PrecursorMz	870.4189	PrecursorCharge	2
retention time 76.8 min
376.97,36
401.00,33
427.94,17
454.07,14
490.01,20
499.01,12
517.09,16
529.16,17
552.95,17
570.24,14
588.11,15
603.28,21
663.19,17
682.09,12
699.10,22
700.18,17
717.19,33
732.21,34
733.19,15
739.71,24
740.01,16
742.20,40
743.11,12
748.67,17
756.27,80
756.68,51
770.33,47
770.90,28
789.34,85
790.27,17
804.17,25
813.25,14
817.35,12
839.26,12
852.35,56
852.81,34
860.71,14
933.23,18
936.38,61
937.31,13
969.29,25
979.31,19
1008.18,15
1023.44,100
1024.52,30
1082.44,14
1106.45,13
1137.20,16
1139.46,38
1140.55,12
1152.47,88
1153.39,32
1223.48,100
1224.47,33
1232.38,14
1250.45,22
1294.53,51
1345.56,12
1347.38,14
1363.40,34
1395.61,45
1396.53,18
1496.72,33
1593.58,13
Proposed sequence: NETTAAESFGELLTEK
Estimated confidence: 99%
Modifications: none; Chemical formula: C74H118N18O30; Theoretical neutral mass: 1738.8261 Da; Mass error: -1.7 ppm; Share of listed intensity explained: 60%; Bond coverage: 14 of 15; Order not fixed by the main ion series: T14-E15
Matched peaks:
376.97  y3
499.01  b5-H2O
517.09  b5
570.24  b6-H2O
588.11  b6
603.28  y5
699.10  b7-H2O
717.19  b7
732.21  y6
733.19  y6 13C
748.67  y14++
789.34  y7
790.27  y7 13C
804.17  b8
813.25  y15++
933.23  b9-H2O
936.38  y8
937.31  y8 13C
1008.18  b10
1023.44  y9
1024.52  y9 13C
1152.47  y10
1153.39  y10 13C
1223.48  y11
1224.47  y11 13C
1232.38  b12-H2O
1250.45  b12
1294.53  y12
1345.56  b13-H2O
1363.40  b13
1395.61  y13
1396.53  y13 13C
1496.72  y14
1593.58  b15

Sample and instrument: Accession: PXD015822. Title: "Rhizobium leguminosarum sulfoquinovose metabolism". Species of origin: Rhizobium cf. leguminosarum. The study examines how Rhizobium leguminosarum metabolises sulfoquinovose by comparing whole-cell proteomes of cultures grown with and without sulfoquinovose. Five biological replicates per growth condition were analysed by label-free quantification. Recorded for this sample: material: whole cell lysate; treatment: sulfoquinovose. Protease used: trypsin. Instrument: LTQ Orbitrap Elite, CID. Fragment m/z values are accurate only to about 0.5.